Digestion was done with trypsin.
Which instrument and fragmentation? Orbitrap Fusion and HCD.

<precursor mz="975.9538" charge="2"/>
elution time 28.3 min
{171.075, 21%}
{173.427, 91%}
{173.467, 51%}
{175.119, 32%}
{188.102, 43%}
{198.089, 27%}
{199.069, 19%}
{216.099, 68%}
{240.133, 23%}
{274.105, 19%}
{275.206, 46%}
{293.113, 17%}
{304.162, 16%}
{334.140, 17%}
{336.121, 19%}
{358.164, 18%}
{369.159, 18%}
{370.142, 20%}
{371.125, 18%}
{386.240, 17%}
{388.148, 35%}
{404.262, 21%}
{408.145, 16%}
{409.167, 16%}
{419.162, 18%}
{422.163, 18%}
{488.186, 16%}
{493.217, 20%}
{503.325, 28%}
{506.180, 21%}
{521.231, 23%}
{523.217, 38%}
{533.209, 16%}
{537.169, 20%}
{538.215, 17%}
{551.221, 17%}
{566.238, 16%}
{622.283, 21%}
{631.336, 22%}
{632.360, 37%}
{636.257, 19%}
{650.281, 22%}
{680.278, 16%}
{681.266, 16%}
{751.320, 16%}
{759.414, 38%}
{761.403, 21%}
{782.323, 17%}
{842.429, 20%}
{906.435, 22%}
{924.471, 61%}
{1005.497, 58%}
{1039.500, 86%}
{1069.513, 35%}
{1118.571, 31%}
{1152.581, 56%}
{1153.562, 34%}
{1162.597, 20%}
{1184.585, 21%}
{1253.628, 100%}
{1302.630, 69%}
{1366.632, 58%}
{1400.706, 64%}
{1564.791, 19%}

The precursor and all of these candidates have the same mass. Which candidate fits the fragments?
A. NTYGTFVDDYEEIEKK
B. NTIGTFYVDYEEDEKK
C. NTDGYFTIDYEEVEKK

Answer: C, NTDGYFTIDYEEVEKK. b and y ions with a match: 2 for A, 2 for B and 11 for C.

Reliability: firm
Ion assignments: y2 at 275.206 | y4 at 503.325 | y5 at 632.360 | y6 at 761.403 | y7 at 924.471 | y8 at 1039.500 | y9 at 1152.581 | y10 at 1253.628 | y11 at 1400.706 | b2 at 216.099 | b4 at 388.148 | y3-18 at 386.240 | b2-18 at 198.089 | b2-17 at 199.069 | b4-18 at 370.142 | b4-17 at 371.125 | b6-18 at 680.278 | a2 at 188.102 | internal TDG at 274.105 | internal DGY at 336.121 | internal EEV at 358.164